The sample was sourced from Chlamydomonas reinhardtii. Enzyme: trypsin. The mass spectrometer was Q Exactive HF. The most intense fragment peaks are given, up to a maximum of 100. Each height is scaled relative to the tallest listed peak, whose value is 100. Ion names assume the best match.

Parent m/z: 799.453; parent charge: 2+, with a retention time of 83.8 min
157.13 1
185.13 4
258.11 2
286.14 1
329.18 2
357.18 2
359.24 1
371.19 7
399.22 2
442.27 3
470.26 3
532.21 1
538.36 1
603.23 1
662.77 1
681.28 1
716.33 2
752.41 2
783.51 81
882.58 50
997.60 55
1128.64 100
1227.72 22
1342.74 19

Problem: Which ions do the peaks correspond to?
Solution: {"a2+": 157.13, "b2+": 185.13, "int. AAD": 258.11, "int. ADV": 286.14, "int. AADV": 357.18, "y3+": 359.24, "b4+": 371.19, "a5+": 442.27, "b5+": 470.26, "int. PTLII": 538.36, "b7+": 716.33, "y7+": 783.51, "y8+": 882.58, "y9+": 997.60, "y10+": 1128.64, "y11+": 1227.72, "y12+": 1342.74}

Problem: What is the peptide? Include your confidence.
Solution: LAADVMDVPTLIIAR
Assignment confidence: 99%

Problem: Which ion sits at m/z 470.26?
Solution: For m/z 470.26, the assignment is b5+: the first 5 residues (LAADV), charge 1+.